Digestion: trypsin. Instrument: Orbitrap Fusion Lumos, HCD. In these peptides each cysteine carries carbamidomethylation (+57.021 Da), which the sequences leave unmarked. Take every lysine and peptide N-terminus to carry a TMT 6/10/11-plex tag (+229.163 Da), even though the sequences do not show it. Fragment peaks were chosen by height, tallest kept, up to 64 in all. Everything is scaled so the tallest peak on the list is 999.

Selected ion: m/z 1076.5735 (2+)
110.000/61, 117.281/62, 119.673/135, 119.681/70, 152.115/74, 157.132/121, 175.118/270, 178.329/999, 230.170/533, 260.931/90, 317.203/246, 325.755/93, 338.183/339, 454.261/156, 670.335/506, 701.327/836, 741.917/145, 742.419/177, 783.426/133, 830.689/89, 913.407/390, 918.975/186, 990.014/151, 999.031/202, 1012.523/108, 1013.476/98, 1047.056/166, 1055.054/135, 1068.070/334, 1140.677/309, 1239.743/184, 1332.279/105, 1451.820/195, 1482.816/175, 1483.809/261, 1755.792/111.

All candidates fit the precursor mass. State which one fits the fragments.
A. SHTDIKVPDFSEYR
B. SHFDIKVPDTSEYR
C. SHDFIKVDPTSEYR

Option: A; peptide: SHTDIKVPDFSEYR. Matched fragment ions of the b and y series: 13 for A, 4 for B and 4 for C.

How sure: 99%
Fragment ions: y1 at 175.118 | cleaved tag at 230.170 | b1 at 317.203 | y2 at 338.183 | b2 at 454.261 | b4 at 670.335 | y5 at 701.327 | y10(2+) at 741.917 | y10(2+) 13C at 742.419 | b5 at 783.426 | y7 at 913.407 | p-NH3(2+) at 1068.070 | b6 at 1140.677 | b7 at 1239.743 | b9 at 1451.820 | y10 at 1482.816 | y10 13C at 1483.809